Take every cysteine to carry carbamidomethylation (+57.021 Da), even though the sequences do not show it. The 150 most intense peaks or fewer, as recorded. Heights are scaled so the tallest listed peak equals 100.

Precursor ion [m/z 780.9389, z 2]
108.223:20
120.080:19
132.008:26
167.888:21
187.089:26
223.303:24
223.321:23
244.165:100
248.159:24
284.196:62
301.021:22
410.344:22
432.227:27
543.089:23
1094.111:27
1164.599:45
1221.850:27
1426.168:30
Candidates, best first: {"LGILEIVDYIGMPK": "fairly high"}
Mass error: -0.0 ppm | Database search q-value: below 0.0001 | Protein match: Uncharacterized protein (NVIE_017240, A0A060HKI6) | Taxon: Nitrososphaera viennensis
Ion assignments: 244.165 = y2+, 284.196 = b3+, 1164.599 = y10+, 432.227 = y4+

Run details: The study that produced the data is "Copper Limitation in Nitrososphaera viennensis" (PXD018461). organism=Nitrososphaera viennensis EN76. Conditions of this sample: strain: EN76; material: cells; treatment: copper limitation (TETA chelator); time: 13 days; extract: TRIzol protein extract. The proteins were cleaved with trypsin. The measurements were made on Q Exactive Plus. Fragment peaks have been charge-reduced to 1+ wherever their charge could be determined.